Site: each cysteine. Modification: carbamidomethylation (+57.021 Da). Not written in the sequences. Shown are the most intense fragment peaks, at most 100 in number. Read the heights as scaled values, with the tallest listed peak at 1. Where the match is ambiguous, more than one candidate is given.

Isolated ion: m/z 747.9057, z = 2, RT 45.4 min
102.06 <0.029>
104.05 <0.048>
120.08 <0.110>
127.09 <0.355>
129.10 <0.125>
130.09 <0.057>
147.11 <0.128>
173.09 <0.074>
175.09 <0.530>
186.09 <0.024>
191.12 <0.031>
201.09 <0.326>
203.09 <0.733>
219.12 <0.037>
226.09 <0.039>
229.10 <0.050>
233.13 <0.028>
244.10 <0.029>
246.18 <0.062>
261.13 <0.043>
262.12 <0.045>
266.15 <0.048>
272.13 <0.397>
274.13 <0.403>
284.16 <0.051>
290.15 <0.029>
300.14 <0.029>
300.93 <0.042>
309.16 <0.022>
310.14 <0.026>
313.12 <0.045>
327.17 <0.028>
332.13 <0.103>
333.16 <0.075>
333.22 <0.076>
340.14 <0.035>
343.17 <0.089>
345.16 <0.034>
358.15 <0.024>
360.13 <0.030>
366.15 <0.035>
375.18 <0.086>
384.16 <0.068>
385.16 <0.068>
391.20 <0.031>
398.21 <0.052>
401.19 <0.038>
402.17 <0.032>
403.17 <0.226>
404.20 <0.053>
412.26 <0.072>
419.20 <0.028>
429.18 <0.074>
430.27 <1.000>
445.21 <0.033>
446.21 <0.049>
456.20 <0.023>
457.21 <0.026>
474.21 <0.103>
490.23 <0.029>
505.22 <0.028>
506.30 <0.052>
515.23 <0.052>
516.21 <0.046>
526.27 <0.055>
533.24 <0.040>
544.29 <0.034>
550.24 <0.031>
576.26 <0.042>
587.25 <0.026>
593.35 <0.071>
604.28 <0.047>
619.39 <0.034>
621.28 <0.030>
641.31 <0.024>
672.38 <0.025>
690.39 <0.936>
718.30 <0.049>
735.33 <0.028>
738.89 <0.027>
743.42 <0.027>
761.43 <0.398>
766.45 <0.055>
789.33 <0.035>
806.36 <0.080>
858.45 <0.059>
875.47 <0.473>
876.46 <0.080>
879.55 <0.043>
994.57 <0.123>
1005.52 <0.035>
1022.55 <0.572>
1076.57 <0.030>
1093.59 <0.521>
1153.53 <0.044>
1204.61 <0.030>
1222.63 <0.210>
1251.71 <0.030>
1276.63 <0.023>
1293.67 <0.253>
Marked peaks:
102.06	a1+
120.08	imm(F)
129.10	y1-H2O+
130.09	y1-NH3+
147.11	y1+
226.09	b2-H2O+
244.10	b2+
313.12	b3-H2O+
384.16	b4-H2O+
402.17	b4+
506.30	y5+
619.39	y6+
738.89	parent-H2O++
766.45	y7+
879.55	y8+
994.57	y9+
1251.71	y12+
Best candidate: ENSAVDLFISSGKK
Confidence: 90%
PTMs: none
Calculated monoisotopic mass: 1493.7726 Da
Precursor mass error: +16.2 ppm
Matched intensity: 9%
Cleavages seen: 8 of 13
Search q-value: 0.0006
Measured neutral mass: 1493.797 Da
Order not fixed by the main ion series: E1-N2, S3-A4, S10-K13
Probably co-isolated: AMAEAFNAPYPSVK (2+, m/z 748.37): b2+ 203.09, y2+ 246.18, b3+ 274.13, y3+ 333.22, b4+ 403.17, y4+ 430.27, b5+ 474.21, b6+ 621.28, y6+ 690.39, b7+ 735.33, y7+ 761.43, b8+ 806.36, y8+ 875.47, y9+ 1022.55, y10+ 1093.59, y11+ 1222.63, y12+ 1293.67

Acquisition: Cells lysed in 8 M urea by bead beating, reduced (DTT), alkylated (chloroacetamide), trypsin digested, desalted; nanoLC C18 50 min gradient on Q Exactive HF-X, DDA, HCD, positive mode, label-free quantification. Sample conditions: material: bacterial cells; medium: meat simulation medium; time: exponential growth phase. Digestion: trypsin. Which instrument and fragmentation? Q Exactive HF-X and HCD.